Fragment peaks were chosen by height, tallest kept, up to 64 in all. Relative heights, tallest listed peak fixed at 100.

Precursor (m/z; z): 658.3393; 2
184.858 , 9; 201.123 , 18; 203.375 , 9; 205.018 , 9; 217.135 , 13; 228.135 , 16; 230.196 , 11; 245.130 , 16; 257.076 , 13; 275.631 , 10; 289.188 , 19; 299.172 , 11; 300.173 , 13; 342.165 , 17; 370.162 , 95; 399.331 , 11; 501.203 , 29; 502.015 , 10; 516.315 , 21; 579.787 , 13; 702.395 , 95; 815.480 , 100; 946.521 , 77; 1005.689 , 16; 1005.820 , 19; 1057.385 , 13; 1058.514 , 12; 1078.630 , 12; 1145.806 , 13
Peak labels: nothing assigned
Shortlist: no peptide assigned
Measured neutral mass: 1314.664 Da

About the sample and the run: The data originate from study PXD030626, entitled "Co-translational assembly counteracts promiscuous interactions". Sample origin: Saccharomyces cerevisiae. Conditions of this sample: material: affinity pull-down eluate. Protease: trypsin. The measurements were made on Orbitrap Fusion Lumos. Charge deconvolution was applied to those fragments whose charge was readable.